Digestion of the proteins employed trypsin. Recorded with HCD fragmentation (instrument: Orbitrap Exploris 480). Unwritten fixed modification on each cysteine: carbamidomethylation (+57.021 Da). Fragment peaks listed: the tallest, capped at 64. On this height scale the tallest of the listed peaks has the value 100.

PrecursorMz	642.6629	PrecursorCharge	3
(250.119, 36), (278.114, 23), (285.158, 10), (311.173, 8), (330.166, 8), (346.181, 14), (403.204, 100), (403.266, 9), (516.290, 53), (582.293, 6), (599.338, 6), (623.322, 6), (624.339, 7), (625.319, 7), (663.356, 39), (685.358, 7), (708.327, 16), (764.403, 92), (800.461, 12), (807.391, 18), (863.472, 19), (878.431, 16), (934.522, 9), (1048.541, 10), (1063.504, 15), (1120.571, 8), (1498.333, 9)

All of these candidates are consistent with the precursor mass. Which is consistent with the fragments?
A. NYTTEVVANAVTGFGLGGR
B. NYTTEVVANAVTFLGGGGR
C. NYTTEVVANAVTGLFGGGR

Candidate B.

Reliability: 99%
Assigned peaks:
y4 346.181
y5 403.204
y6 516.290
y7 663.356
y8 764.403
y9 863.472
y10 934.522
y11 1048.541
b2 278.114
b6 708.327
b7 807.391
b8 878.431
b10 1063.504
a2 250.119
internal VAN 285.158
internal TEV 330.166